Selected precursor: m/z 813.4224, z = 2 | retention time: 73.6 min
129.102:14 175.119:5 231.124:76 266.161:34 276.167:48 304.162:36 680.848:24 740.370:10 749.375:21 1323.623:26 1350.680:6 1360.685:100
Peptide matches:
#1 KHPQQEFLQVDTR (90%)
Monoisotopic mass: 1624.8322 Da
Mass error: -1.2 ppm
Share of listed intensity explained: 62%
Bond coverage: 4 of 12
Taxon: Pseudomonas putida
Neutral mass: 1624.830 Da
Stretches of unproven order: P3-D11
Marked peaks:
ion	m/z
y1	175.119
b2	266.161
y2	276.167
y11^2+	680.848
y12-18^2+	740.370
y12^2+	749.375
b11	1350.680
y11	1360.685

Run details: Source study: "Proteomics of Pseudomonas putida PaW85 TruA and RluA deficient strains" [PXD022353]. Organism(s): Pseudomonas putida KT2440. Conditions of this sample: strain: PaW85 (KT2440 isogenic); material: whole cells; genotype: wild type; medium: M9 glucose + casamino acids; time: mid-log phase. Enzymatic digestion was performed using trypsin. Instrument used: LTQ Orbitrap XL.